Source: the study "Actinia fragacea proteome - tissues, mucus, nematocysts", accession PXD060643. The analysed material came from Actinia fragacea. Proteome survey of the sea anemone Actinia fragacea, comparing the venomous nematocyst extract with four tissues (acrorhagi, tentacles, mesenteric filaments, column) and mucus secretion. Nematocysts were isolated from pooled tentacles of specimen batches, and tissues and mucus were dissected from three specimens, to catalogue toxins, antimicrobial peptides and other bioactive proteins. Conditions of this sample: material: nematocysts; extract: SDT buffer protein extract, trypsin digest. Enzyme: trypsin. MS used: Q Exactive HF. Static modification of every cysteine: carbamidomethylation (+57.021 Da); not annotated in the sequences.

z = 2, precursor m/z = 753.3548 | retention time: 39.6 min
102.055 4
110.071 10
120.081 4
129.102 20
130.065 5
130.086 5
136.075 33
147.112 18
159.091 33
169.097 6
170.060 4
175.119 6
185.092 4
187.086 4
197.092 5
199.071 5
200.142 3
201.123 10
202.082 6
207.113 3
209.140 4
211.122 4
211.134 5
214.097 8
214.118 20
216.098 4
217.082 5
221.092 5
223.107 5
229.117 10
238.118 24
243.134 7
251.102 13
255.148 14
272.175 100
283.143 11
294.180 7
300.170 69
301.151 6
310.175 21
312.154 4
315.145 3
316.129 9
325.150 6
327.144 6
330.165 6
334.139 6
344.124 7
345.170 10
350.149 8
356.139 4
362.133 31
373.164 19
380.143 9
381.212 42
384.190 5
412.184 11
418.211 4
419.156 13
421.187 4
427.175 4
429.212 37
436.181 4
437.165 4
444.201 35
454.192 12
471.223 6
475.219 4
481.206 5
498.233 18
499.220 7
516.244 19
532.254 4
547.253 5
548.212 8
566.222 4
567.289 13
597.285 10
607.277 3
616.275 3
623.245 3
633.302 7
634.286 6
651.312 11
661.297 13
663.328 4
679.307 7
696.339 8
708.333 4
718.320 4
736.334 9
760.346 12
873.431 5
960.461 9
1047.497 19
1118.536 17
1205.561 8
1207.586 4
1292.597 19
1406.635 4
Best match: VNSSASSLYSTDFK
Match confidence: probable
Error: -6.3 ppm
Matched intensity: 21%
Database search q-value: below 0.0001
Source protein: DENN domain-containing protein 3-like isoform X1 (LOC116290785, A0A6P8HFH6)
Observed mass: 1504.695 Da
Residues whose order the peaks leave open: S10-D12
Identified fragments: 147.112 [y1+] | 294.180 [y2+] | 597.285 [y5+] | 760.346 [y6+] | 873.431 [y7+] | 960.461 [y8+] | 1047.497 [y9+] | 1118.536 [y10+] | 1205.561 [y11+] | 1292.597 [y12+] | 1406.635 [y13+] | 214.118 [b2+] | 301.151 [b3+] | 129.102 [y1-H2O+] | 130.086 [y1-NH3+] | 197.092 [b2-NH3+] | 283.143 [b3-H2O+] | 120.081 [imm. F] | 136.075 [imm. Y]